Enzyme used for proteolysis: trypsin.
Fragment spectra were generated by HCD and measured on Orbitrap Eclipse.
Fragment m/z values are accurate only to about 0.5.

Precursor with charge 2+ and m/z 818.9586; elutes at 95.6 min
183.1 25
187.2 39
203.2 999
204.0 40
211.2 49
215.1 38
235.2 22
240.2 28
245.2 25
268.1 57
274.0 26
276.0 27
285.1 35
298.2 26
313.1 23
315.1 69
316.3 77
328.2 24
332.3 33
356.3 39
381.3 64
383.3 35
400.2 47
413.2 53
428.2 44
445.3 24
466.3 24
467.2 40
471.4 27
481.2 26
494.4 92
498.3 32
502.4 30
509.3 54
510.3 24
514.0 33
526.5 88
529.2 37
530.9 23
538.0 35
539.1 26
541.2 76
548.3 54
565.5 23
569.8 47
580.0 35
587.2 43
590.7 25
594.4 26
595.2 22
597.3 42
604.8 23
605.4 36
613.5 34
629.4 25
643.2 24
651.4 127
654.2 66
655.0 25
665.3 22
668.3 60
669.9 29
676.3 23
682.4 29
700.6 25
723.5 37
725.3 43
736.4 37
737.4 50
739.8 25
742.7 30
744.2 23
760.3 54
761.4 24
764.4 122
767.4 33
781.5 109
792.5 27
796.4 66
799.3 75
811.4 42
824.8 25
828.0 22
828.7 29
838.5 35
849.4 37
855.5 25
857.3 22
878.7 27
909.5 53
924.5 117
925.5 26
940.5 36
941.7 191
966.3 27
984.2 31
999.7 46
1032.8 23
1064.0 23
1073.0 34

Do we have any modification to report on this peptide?
Yes, the peptide carries carbamidomethylation on C10.

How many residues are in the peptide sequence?
Peptide length = 17 residues.

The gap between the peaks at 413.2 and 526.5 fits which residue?
For a gap of 113.3, the match is leucine or isoleucine (L/I), with residue mass 113.1.

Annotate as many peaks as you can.
203.2 y2 +PS, 316.3 y3 +L, 356.3 b4, 413.2 b5 +G, 526.5 b6 +I, 781.5 b9 +AAL, 941.7 b10 +C(+57.02), 838.5 y8-H2O, 268.1 b3-NH3, 509.3 b6-NH3, 651.4 b8-NH3, 764.4 b9-NH3, 924.5 b10-NH3, 510.3 b6-NH3 isotope, 925.5 b10-NH3 isotope

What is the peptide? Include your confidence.
LGNAGIAALC(+57.02)PGLLLPS
Assignment confidence: near certain

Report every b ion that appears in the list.
b4, b5, b6, b9 and b10.

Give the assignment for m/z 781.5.
m/z 781.5 = b9; the first 9 residues (LGNAGIAAL), charge 1+.